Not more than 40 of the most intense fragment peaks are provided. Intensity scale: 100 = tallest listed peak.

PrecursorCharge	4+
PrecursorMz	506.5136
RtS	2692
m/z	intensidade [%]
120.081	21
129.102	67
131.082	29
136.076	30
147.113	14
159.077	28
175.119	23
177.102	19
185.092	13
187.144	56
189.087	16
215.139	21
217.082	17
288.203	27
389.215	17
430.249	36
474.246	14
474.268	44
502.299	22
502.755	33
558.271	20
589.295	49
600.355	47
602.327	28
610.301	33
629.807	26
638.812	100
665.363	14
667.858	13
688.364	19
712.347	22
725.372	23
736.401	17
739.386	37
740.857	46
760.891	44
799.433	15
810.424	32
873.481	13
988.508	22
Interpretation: KVAMIGFGSQGHAHAENLR
Est. probability: 0.99
Other possibilities: nothing close
Modified residues: none; Chemical formula: C87H139N29O25S; Calculated mass: 2022.0218 Da; Error: +1.7 ppm; Matched intensity: 47%; Cleavages seen: 12 of 18; Neutral mass: 2022.025 Da; Residues whose order the peaks leave open: K1-M4, S9-Q10, A15-N17
Fragment assignments:
  638.812 y12++
  600.355 b6
  740.857 y14++
  739.386 y6
  430.249 b4
  610.301 y11++
  502.755 y9++
  810.424 y7
  602.327 y5
  288.203 y2
  629.807 y12-H2O++
  175.119 y1
  712.347 y13++
  120.081 immonium F
  558.271 y10-NH3++
  474.246 y8++

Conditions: Species listed for the study: Sulfurospirillum multivorans and Sulfurospirillum cavolei NBRC 109482. Recorded for this sample: material: cells; extract: crude extract, short SDS gel cleanup. The proteins underwent trypsin digestion. The peptide ions were fragmented by HCD; the mass spectrometer was Orbitrap Fusion.